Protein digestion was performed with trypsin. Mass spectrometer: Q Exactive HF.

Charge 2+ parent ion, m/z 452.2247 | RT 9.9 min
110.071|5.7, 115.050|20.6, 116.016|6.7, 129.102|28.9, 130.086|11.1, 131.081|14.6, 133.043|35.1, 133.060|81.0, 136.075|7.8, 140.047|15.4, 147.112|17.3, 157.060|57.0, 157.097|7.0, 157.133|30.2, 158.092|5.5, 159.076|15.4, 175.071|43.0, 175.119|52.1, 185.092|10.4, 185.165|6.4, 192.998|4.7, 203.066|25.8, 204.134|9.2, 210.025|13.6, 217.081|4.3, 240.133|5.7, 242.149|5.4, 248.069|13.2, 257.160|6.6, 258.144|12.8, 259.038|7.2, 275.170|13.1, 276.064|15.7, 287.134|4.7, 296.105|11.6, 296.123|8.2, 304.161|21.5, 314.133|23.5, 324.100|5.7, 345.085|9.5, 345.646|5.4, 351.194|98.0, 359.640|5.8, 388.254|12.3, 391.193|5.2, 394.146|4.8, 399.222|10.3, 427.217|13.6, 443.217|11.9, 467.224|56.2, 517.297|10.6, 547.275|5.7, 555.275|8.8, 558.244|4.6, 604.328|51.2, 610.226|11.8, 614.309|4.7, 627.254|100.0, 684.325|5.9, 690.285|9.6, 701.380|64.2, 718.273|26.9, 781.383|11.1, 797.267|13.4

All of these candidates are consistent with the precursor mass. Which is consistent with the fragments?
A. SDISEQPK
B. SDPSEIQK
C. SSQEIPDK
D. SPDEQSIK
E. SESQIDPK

Answer: B, SDPSEIQK. The counts of b and y ions that match are 4 for A, 8 for B, 2 for C, 3 for D and 2 for E.

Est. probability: 0.99
Interpreted peaks:
129.10,y1-H2O
130.09,y1-NH3
147.11,y1
175.07,a2
203.07,b2
257.16,y2-H2O
258.14,y2-NH3
275.17,y2
296.12,internal PSE-H2O
314.13,internal PSE
351.19,y6++
388.25,y3
427.22,internal PSEI
443.22,precursor-H2O++
517.30,y4
555.28,internal PSEIQ
604.33,y5
701.38,y6